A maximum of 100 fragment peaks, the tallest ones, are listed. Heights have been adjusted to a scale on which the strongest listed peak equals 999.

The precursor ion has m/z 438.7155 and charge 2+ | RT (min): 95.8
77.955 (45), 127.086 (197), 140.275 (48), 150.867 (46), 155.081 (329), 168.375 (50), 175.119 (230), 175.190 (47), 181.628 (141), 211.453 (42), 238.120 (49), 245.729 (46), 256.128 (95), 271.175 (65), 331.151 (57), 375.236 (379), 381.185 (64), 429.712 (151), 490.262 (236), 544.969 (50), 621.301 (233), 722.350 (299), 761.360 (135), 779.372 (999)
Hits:
#1 PGTMDSLR, probability 50%
#2 PGTMDSIR, probability 50%
The I/L forms fit the peaks equally well.
Precursor neutral mass: 875.416 Da
Marked peaks under the best match: 127.086 is a2, 155.081 is b2, 175.119 is y1, 238.120 is b3-H2O, 256.128 is b3, 271.175 is y2-NH3, 375.236 is y3, 381.185 is y7-H2O++, 429.712 is parent-H2O++, 490.262 is y4, 621.301 is y5, 722.350 is y6, 761.360 is y7-H2O, 779.372 is y7

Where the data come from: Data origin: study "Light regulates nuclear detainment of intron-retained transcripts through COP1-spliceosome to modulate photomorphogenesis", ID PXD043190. Sample: Arabidopsis thaliana. Recorded for this sample: genotype: DCS3 overexpression (HA tag); treatment: immunoprecipitation bait DCS3 (HA tag). Digestion protease: trypsin. Fragmentation: HCD; instrument: Orbitrap Fusion.